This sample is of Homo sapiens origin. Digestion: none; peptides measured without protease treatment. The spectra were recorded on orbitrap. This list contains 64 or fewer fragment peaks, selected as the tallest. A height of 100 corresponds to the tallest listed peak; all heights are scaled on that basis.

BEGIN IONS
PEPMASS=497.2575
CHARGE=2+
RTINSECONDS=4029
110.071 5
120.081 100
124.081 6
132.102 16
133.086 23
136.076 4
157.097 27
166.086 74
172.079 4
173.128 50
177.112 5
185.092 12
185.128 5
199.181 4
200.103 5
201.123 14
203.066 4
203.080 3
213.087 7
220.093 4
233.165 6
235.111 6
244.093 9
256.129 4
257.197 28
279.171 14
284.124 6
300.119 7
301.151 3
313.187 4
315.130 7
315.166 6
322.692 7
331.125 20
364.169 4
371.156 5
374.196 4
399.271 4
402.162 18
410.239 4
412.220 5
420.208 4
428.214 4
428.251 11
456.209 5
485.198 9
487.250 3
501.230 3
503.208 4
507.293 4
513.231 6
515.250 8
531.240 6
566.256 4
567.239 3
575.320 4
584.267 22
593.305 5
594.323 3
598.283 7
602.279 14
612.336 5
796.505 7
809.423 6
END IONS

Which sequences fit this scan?
SPDAKIFCL [99%]

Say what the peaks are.
immonium F 120.081; a2 157.097; y1 132.102; b2 185.092; DAKI internal 428.251; b3 300.119; y2 235.111; PDA internal 284.124; DAK internal 315.166; y7 809.423; b4 371.156; PDAK internal 412.220; b6 612.336; y3-H2O 364.169; b6-H2O 594.323

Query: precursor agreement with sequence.
Calculated m/z: 497.2573; error: +0.3 ppm.

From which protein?
Ras-related GTP-binding protein A (RRAGA, Q7L523), residues 117 to 125; the same sequence is also encoded elsewhere (other genes: 1).